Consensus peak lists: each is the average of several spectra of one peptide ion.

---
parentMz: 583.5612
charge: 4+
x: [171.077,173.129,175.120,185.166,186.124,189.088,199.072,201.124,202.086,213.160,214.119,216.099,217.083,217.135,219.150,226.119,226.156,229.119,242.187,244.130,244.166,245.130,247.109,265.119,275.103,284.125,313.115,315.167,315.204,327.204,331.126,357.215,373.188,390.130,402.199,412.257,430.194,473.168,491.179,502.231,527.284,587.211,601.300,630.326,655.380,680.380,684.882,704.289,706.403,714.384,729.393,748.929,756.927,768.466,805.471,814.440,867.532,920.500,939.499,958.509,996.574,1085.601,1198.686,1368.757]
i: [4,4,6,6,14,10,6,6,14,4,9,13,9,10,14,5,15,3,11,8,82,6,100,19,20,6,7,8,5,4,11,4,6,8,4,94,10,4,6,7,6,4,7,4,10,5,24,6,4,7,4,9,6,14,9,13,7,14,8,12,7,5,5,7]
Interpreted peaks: {"244.166": "y2", "315.204": "y3", "412.257": "y4", "527.284": "y5", "655.380": "y6", "768.466": "y7", "867.532": "y8", "996.574": "y9", "1368.757": "y12", "684.882": "y12++", "748.929": "y13++", "805.471": "y14++", "680.380": "y18+++", "226.156": "y2-H2O", "275.103": "b2-H2O", "390.130": "b3-H2O", "491.179": "b4-H2O", "704.289": "b6-H2O", "265.119": "a2", "185.166": "int(VL-CO)", "186.124": "int(NV-CO)", "189.088": "int(DT-CO)", "199.072": "int(DT-H2O)", "201.124": "int(EV-CO)", "213.160": "int(VL)", "214.119": "int(NV)", "216.099": "int(TN)", "217.083": "int(DT)", "217.135": "int(PF-CO)", "229.119": "int(EV)", "242.187": "int(LK)", "244.130": "int(KD)", "245.130": "int(PF)", "284.125": "int(DPA)", "313.115": "int(DTN-H2O)", "315.167": "int(TNV)", "327.204": "int(NVL)", "331.126": "int(DTN)", "357.215": "int(LKD)", "373.188": "int(PFQ)", "430.194": "int(DTNV)", "502.231": "int(PFQE)", "601.300": "int(PFQEV)", "714.384": "int(PFQEVL)"}
Best candidate: EYDTNVLKPFQEVLKDPAPK (very strong)
Modifications: none
Elemental formula: C107H167N25O33
Calculated monoisotopic mass: 2330.2158 Da

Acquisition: This one is from Escherichia coli. Which fragmentation method? HCD.